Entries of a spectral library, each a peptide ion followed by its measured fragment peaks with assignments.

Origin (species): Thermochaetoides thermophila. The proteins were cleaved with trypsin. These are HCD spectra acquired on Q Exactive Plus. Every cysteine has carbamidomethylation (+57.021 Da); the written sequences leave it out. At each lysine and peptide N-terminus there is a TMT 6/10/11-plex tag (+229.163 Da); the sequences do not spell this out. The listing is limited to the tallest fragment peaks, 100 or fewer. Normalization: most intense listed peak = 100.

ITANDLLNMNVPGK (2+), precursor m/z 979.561
<peaks>
1. [108.839]=2
2. [108.895]=2
3. [108.900]=1
4. [108.951]=1
5. [110.071]=1
6. [136.075]=1
7. [149.536]=2
8. [149.542]=2
9. [149.549]=2
10. [149.555]=8
11. [149.562]=3
12. [149.569]=3
13. [149.575]=2
14. [149.581]=1
15. [173.149]=2
16. [173.465]=3
17. [176.159]=1
18. [188.158]=1
19. [230.170]=29 [tag ion]
20. [246.089]=1 [NM internal]
21. [248.180]=3
22. [315.258]=9 [a1]
23. [343.253]=13 [b1]
24. [360.133]=1 [NMN internal]
25. [376.275]=11 [y1]
26. [400.275]=2
27. [429.250]=2
28. [433.295]=3 [y2]
29. [444.301]=9 [b2]
30. [485.789]=2
31. [487.344]=2 [a3]
32. [512.339]=1 [y3-H2O]
33. [515.337]=7 [b3]
34. [529.347]=2
35. [530.349]=100 [y3]
36. [608.332]=1
37. [629.374]=3 [b4]
38. [629.427]=7
39. [630.420]=2
40. [639.401]=1
41. [693.057]=1
42. [743.463]=8 [y5]
43. [744.407]=37 [b5]
44. [810.963]=1
45. [829.497]=2 [a6]
46. [857.491]=19 [b6]
47. [874.503]=7 [y6]
48. [942.577]=2 [a7]
49. [957.551]=2
50. [962.543]=2
51. [963.033]=1
52. [970.572]=18 [b7]
53. [971.048]=18 [prec-NH3 2+]
54. [972.574]=1
55. [988.543]=11 [y7]
56. [999.513]=1
57. [1039.587]=1
58. [1056.622]=2 [a8]
59. [1067.592]=1 [b8-NH3]
60. [1084.616]=14 [b8]
61. [1101.627]=6 [y8]
62. [1112.594]=1
63. [1187.661]=2 [a9]
64. [1214.708]=6 [y9]
65. [1215.658]=7 [b9]
66. [1284.680]=2
67. [1301.708]=3 [a10]
68. [1312.688]=3
69. [1329.704]=16 [b10]
70. [1384.771]=2
71. [1400.768]=2 [a11]
72. [1411.747]=2 [b11-NH3]
73. [1428.768]=14 [b11]
74. [1443.775]=1 [y11]
75. [1514.816]=2 [y12]
76. [1615.856]=2 [y13]
77. [1930.317]=1
</peaks>
Estimated confidence: 99%

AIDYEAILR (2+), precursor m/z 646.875
<peaks>
1. [102.055]=8 [immonium E]
2. [110.071]=6
3. [112.087]=4 [immonium R-NH3]
4. [116.071]=4
5. [120.081]=3
6. [136.076]=41 [immonium Y]
7. [141.102]=4
8. [156.113]=8
9. [157.108]=3 [y1-H2O]
10. [157.133]=4 [AI-CO internal]
11. [158.092]=11 [y1-NH3]
12. [169.097]=4
13. [173.149]=5
14. [173.468]=6
15. [175.119]=89 [y1]
16. [185.128]=4 [AI internal]
17. [186.153]=4
18. [188.159]=3
19. [199.180]=3 [IL-CO internal]
20. [227.175]=3 [IL internal]
21. [230.170]=63 [tag ion]
22. [243.134]=4
23. [247.107]=5
24. [248.180]=5
25. [271.176]=30 [y2-NH3]
26. [273.212]=19 [a1]
27. [278.113]=5
28. [288.202]=10 [y2]
29. [293.112]=5 [YE internal]
30. [301.207]=46 [b1]
31. [330.189]=4
32. [331.217]=4
33. [337.207]=20
34. [364.150]=5 [YEA internal]
35. [365.708]=7
36. [376.275]=26
37. [377.202]=6
38. [384.260]=5 [y3-NH3]
39. [386.296]=8 [a2]
40. [401.287]=4 [y3]
41. [408.139]=3 [DYE internal]
42. [411.215]=10
43. [414.291]=20 [b2]
44. [431.318]=3
45. [433.297]=3
46. [446.733]=6
47. [455.297]=3 [y4-NH3]
48. [457.334]=3
49. [458.272]=5
50. [472.324]=47 [y4]
51. [479.176]=5 [DYEA internal]
52. [487.271]=4
53. [487.308]=6
54. [505.318]=31
55. [517.298]=5
56. [529.318]=100 [b3]
57. [558.345]=3
58. [576.355]=27
59. [588.334]=15
60. [592.261]=6
61. [601.367]=5 [y5]
62. [625.862]=3
63. [634.343]=3
64. [637.869]=9 [prec-H2O 2+]
65. [650.350]=5
66. [655.399]=3
67. [659.371]=38
68. [664.388]=3 [a4]
69. [672.406]=3
70. [673.408]=73
71. [692.382]=27 [b4]
72. [702.413]=4
73. [729.406]=3
74. [730.409]=70
75. [763.383]=7
76. [764.431]=92 [y6]
77. [787.453]=10
78. [793.429]=9 [a5]
79. [798.420]=8
80. [821.424]=63 [b5]
81. [834.464]=3
82. [835.470]=4
83. [843.493]=24
84. [862.441]=5
85. [864.466]=7 [a6]
86. [879.457]=22 [y7]
87. [892.461]=92 [b6]
88. [950.519]=4
89. [972.536]=30
90. [977.549]=6 [a7]
91. [992.541]=24 [y8]
92. [1005.546]=39 [b7]
93. [1063.578]=18
94. [1118.622]=12 [b8]
95. [1120.604]=9
96. [1134.614]=7
97. [1135.614]=36
98. [1136.618]=44
99. [1137.624]=60
100. [1138.624]=79
</peaks>
Estimated confidence: 99%

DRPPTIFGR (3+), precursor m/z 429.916
<peaks>
1. [110.071]=10
2. [112.087]=18 [immonium R-NH3]
3. [115.086]=8
4. [116.070]=8
5. [120.081]=21 [immonium F]
6. [136.075]=6
7. [157.108]=3 [y1-H2O]
8. [158.092]=15 [y1-NH3]
9. [167.055]=6
10. [171.112]=3
11. [172.108]=4
12. [173.091]=5
13. [173.467]=15
14. [175.119]=34 [y1]
15. [205.096]=4 [FG internal]
16. [215.113]=10 [y2-NH3]
17. [230.170]=24 [tag ion]
18. [232.140]=12 [y2]
19. [233.164]=4
20. [237.155]=12
21. [248.180]=11
22. [251.152]=23 [b2 2+]
23. [273.212]=4
24. [277.168]=4
25. [278.668]=3
26. [291.165]=26 [b3-NH3 2+]
27. [344.171]=5
28. [344.212]=4
29. [345.196]=19 [b1]
30. [359.027]=30
31. [359.212]=4
32. [362.182]=13 [y3-NH3]
33. [362.222]=16
34. [365.238]=4
35. [367.211]=6
36. [376.217]=8
37. [376.274]=14
38. [379.208]=51 [y3]
39. [384.731]=10
40. [389.724]=3 [b5-H2O 2+]
41. [394.225]=14 [y7 2+]
42. [398.729]=17 [b5 2+]
43. [409.243]=3 [PPTI internal]
44. [410.234]=6
45. [415.240]=26
46. [418.237]=6
47. [419.262]=3
48. [423.753]=4
49. [423.914]=8 [prec-H2O 3+]
50. [433.257]=6
51. [441.273]=20
52. [447.312]=3
53. [448.239]=6
54. [455.271]=16 [b6 2+]
55. [459.276]=22
56. [463.760]=4 [y8-NH3 2+]
57. [472.276]=18 [y8 2+]
58. [483.269]=4
59. [484.271]=100 [b2-NH3]
60. [492.292]=49 [y4]
61. [501.297]=6 [b2]
62. [514.806]=17
63. [528.805]=13 [b7 2+]
64. [529.789]=5
65. [535.300]=3
66. [543.317]=7
67. [544.308]=3
68. [549.313]=4
69. [556.800]=3
70. [557.316]=16 [b8 2+]
71. [558.299]=5
72. [565.307]=8
73. [565.806]=36
74. [566.314]=47
75. [575.328]=4 [y5-H2O]
76. [580.807]=4
77. [581.322]=9 [b3-NH3]
78. [593.339]=39 [y5]
79. [595.318]=5
80. [603.325]=5
81. [631.340]=4
82. [646.362]=5
83. [672.382]=7 [y6-H2O]
84. [690.392]=49 [y6]
85. [701.439]=4
86. [702.437]=13
87. [704.448]=5
88. [727.418]=4
89. [735.396]=6
90. [743.414]=5
91. [751.425]=5
92. [752.417]=3
93. [761.414]=7
94. [769.442]=4
95. [770.420]=7 [y7-NH3]
96. [779.425]=13 [b5-NH3]
97. [787.445]=49 [y7]
98. [892.510]=4 [b6-NH3]
99. [975.507]=3
100. [976.516]=3
</peaks>
Estimated confidence: 99%

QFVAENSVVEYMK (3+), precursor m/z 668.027
<peaks>
1. [102.055]=7 [immonium E]
2. [104.053]=2 [immonium M]
3. [110.071]=3
4. [120.080]=4 [immonium F]
5. [133.043]=4
6. [136.075]=13 [immonium Y]
7. [171.149]=3 [VV-CO internal]
8. [173.466]=9
9. [175.118]=3
10. [184.071]=10 [NS-H2O internal]
11. [199.107]=2
12. [199.144]=2 [VV internal]
13. [201.087]=6 [AE internal]
14. [201.123]=9 [VE-CO internal]
15. [202.082]=4 [NS internal]
16. [226.081]=3 [EN-H2O internal]
17. [227.102]=4
18. [229.118]=11 [VE internal]
19. [230.170]=22 [tag ion]
20. [235.119]=5
21. [244.092]=4 [EN internal]
22. [248.180]=6
23. [265.118]=3
24. [288.688]=2
25. [290.080]=3
26. [295.102]=4
27. [302.686]=4
28. [313.114]=6
29. [315.130]=4 [AEN internal]
30. [338.204]=7
31. [358.228]=7 [b1]
32. [375.273]=3
33. [376.275]=100 [y1]
34. [384.151]=6
35. [387.132]=4
36. [402.725]=5
37. [457.297]=5
38. [459.748]=3
39. [489.269]=2
40. [489.359]=22
41. [494.258]=43
42. [503.263]=32
43. [505.296]=19 [b2]
44. [507.315]=71 [y2]
45. [508.234]=3
46. [516.175]=3
47. [529.797]=3
48. [530.288]=5
49. [543.335]=4
50. [543.792]=6
51. [544.371]=3
52. [556.364]=11
53. [574.843]=4
54. [575.344]=5
55. [576.371]=4 [a3]
56. [588.841]=12
57. [589.342]=15
58. [599.878]=5
59. [600.385]=9
60. [604.365]=52 [b3]
61. [607.300]=4
62. [617.417]=12
63. [642.308]=4
64. [645.383]=12
65. [645.885]=18
66. [670.379]=77 [y3]
67. [675.402]=52 [b4]
68. [680.922]=3
69. [681.422]=5
70. [694.917]=17
71. [695.418]=23
72. [728.447]=2
73. [729.436]=4
74. [746.460]=6
75. [748.384]=3
76. [773.401]=3
77. [776.454]=4 [a5]
78. [781.410]=9 [y4-H2O]
79. [782.533]=25
80. [798.417]=3
81. [799.421]=68 [y4]
82. [803.446]=2
83. [804.445]=51 [b5]
84. [808.467]=3
85. [828.401]=11
86. [875.497]=2
87. [896.931]=2
88. [898.489]=59 [y5]
89. [918.488]=19 [b6]
90. [945.454]=7
91. [977.526]=6 [a7]
92. [987.508]=50 [b7-H2O]
93. [997.555]=4 [y6]
94. [1005.519]=42 [b7]
95. [1059.568]=3
96. [1076.596]=3 [a8]
97. [1086.577]=10 [b8-H2O]
98. [1104.588]=17 [b8]
99. [1203.659]=4 [b9]
100. [1332.696]=3 [b10]
</peaks>
Estimated confidence: 99%

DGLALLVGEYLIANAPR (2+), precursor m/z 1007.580
<peaks>
1. [120.080]=9
2. [136.075]=8 [immonium Y]
3. [171.902]=7
4. [173.462]=99
5. [173.472]=100
6. [183.148]=8
7. [224.729]=6
8. [230.169]=24 [tag ion]
9. [234.876]=7
10. [248.179]=16
11. [254.571]=6
12. [255.143]=7 [y2-NH3]
13. [262.535]=7
14. [272.170]=9 [y2]
15. [303.426]=7
16. [313.715]=7
17. [320.152]=7
18. [321.877]=7
19. [345.196]=11 [b1]
20. [376.275]=27
21. [380.229]=8
22. [396.201]=7
23. [396.633]=9
24. [396.666]=9
25. [401.699]=6
26. [402.216]=10 [b2]
27. [418.119]=11
28. [434.794]=8
29. [436.438]=9
30. [482.009]=6
31. [487.307]=11 [a3]
32. [489.358]=19
33. [515.300]=30 [b3]
34. [525.634]=8
35. [558.342]=8 [a4]
36. [567.020]=7
37. [574.510]=9
38. [586.339]=39 [b4]
39. [602.442]=10
40. [632.901]=8
41. [637.999]=7
42. [647.190]=8
43. [667.434]=8
44. [667.872]=7
45. [690.538]=8
46. [699.419]=33 [b5]
47. [705.408]=8
48. [716.689]=9
49. [723.594]=8
50. [728.836]=8
51. [731.480]=7
52. [788.429]=9
53. [788.504]=13
54. [791.032]=7
55. [803.204]=8
56. [812.507]=35 [b6]
57. [824.383]=8
58. [836.946]=7
59. [862.397]=10
60. [879.108]=8
61. [887.577]=9
62. [907.463]=12
63. [911.570]=15 [b7]
64. [962.190]=7
65. [975.975]=18
66. [999.074]=9 [prec-NH3 2+]
67. [1015.525]=17
68. [1042.529]=7
69. [1047.568]=8
70. [1048.366]=7
71. [1073.108]=8
72. [1097.635]=10 [b9]
73. [1103.586]=16 [y10]
74. [1175.552]=14
75. [1178.016]=8
76. [1202.653]=25 [y11]
77. [1267.013]=7
78. [1299.726]=7
79. [1315.735]=24 [y12]
80. [1332.181]=9
81. [1363.132]=7
82. [1402.948]=7
83. [1425.282]=7
84. [1428.810]=14 [y13]
85. [1499.852]=16 [y14]
86. [1507.556]=7
87. [1595.327]=7
88. [1595.566]=7
89. [1599.110]=7
90. [1606.531]=10
91. [1803.631]=8
92. [1856.985]=8
93. [1860.044]=10
94. [1914.677]=8
95. [1929.128]=12
96. [1930.247]=13
97. [1931.217]=9
98. [1931.521]=10
99. [1940.326]=7
100. [1960.054]=8
</peaks>
Estimated confidence: 99%